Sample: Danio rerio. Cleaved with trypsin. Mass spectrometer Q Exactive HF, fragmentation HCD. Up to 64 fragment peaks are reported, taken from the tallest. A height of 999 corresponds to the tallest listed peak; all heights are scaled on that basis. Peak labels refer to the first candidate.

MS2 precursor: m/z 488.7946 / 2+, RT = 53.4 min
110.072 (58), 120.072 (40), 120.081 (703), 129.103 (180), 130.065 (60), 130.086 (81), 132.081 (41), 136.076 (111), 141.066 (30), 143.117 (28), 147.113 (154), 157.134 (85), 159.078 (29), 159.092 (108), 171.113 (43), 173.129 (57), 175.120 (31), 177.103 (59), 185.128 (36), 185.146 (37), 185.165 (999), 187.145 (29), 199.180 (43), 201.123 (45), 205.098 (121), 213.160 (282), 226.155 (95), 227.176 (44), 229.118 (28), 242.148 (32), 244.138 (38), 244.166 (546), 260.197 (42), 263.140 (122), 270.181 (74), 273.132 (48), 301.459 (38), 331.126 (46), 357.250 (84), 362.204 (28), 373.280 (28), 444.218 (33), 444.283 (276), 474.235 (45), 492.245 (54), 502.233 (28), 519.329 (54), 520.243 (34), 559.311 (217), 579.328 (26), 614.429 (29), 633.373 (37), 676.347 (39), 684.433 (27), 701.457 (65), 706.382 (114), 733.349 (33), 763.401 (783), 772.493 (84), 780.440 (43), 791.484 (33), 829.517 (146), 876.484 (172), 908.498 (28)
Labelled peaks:
147.113: y1+ +K
260.197: y2+ +L
373.280: y3+ +I
614.429: y5+ +LQ
701.457: y6+ +S
772.493: y7+ +A
829.517: y8+ +G
205.098: b2+ +FG
129.103: y1-H2O+
130.086: y1-NH3+
684.433: y6-NH3+
177.103: a2+
120.081: immonium F
ID: FGASLQILK
Match confidence: very strong, 99%
Molecular formula: C46H77N11O12
Calculated monoisotopic mass: 975.5753 Da
Cleavages seen: 7 of 8
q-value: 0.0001
From protein: Galactocerebrosidase (galcb, Q7ZUD5)
Residues: 73-81
Organism: Danio rerio
Order taken from the database: L5-Q6